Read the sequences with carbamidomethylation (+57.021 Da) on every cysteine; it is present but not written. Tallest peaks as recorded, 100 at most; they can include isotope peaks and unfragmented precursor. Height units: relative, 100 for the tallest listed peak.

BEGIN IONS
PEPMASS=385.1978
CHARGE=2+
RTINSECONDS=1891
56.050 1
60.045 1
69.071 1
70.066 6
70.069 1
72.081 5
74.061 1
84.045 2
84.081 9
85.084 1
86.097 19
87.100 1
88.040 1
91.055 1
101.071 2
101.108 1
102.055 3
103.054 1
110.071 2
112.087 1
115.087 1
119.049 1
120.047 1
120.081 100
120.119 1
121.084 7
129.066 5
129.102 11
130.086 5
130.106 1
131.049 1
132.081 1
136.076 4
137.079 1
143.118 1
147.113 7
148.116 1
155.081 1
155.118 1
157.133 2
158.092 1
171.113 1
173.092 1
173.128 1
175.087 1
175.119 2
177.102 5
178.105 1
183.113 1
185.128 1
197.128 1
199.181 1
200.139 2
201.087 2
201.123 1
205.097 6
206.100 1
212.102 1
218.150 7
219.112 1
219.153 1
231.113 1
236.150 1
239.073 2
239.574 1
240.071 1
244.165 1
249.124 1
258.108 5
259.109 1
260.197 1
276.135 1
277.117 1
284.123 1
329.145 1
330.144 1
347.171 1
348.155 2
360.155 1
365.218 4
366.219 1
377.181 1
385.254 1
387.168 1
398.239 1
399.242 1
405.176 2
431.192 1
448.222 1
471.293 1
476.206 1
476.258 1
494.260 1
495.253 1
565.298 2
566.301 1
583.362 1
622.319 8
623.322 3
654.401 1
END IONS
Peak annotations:
m/z 84.045: imm E-H2O
m/z 84.081: imm K-NH3
m/z 85.084: imm K-NH3 13C
m/z 101.071: int. GA-CO
m/z 101.108: imm K
m/z 102.055: imm E
m/z 120.081: imm F
m/z 121.084: imm F 13C
m/z 129.066: int. GA
m/z 129.102: y(1)-H2O
m/z 130.086: y(1)-NH3
m/z 130.106: y(1)-H2O 13C
m/z 147.113: y(1)
m/z 148.116: y(1) 13C
m/z 173.092: int. AE-CO
m/z 177.102: a(2)
m/z 178.105: a(2) 13C
m/z 200.139: y(2)-H2O
m/z 201.087: int. AE
m/z 201.123: y(2)-NH3
m/z 205.097: b(2)
m/z 206.100: b(2) 13C
m/z 218.150: y(2)
m/z 219.112: int. FA
m/z 219.153: y(2) 13C
m/z 249.124: int. EF-CO
m/z 258.108: int. GAE
m/z 259.109: int. EF-H2O
m/z 276.135: b(3)
m/z 277.117: int. EF
m/z 330.144: int. AEF-H2O
m/z 348.155: int. AEF
m/z 365.218: y(3)
m/z 366.219: y(3) 13C
m/z 377.181: a(4)
m/z 387.168: b(4)-H2O
m/z 405.176: b(4)
m/z 494.260: y(4)
m/z 565.298: y(5)
m/z 566.301: y(5) 13C
m/z 622.319: y(6)
m/z 623.322: y(6) 13C
Rank 1: FGAEFAK - very strong, 99%
Calculated monoisotopic mass: 768.3806 Da
Mass error: +0.5 ppm
Share of listed intensity explained: 74%
Bond coverage: 6 of 6
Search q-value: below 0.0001
Neutral mass: 768.381 Da
Residues whose order the peaks leave open: none

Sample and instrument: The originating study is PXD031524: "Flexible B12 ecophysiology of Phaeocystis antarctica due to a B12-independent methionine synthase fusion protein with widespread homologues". Derived from Phaeocystis antarctica. Enzyme: trypsin. Data were collected on Q Exactive.